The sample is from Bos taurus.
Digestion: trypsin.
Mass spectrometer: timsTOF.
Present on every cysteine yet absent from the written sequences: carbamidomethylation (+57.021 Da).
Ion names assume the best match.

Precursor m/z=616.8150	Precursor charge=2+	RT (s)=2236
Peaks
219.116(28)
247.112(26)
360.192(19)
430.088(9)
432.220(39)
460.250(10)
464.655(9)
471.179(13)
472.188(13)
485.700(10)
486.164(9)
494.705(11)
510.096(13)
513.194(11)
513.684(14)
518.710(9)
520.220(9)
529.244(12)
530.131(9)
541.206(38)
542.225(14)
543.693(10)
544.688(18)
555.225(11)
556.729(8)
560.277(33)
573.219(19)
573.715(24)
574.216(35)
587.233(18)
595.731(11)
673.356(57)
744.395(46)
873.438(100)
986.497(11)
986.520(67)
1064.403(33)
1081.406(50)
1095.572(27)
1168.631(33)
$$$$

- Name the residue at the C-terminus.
  It is arginine (R).

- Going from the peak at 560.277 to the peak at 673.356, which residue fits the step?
  The residue mass of leucine or isoleucine (L/I) is 113.084, which matches the gap of 113.079.

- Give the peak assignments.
  219.116 a2
247.112 b2
360.192 b3
432.220 y4
560.277 b5
673.356 b6
744.395 y7
873.438 y8
986.520 y9

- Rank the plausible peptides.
  M[Oxidation]VLEALQAGER
Probability correct: 99%

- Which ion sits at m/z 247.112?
  The annotation at m/z 247.112 is b2, which stands for the first 2 residues (MV), charge 1+.

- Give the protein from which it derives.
  Histone H1.8 (H1-8, Q3HNG7), residues 59 to 69.

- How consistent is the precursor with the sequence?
  Calculated m/z 616.8188 implies an error of -6.2 ppm.

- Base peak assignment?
  At m/z 873.438 the ion is y8, which denotes the last 8 residues (EALQAGER), charge 1+.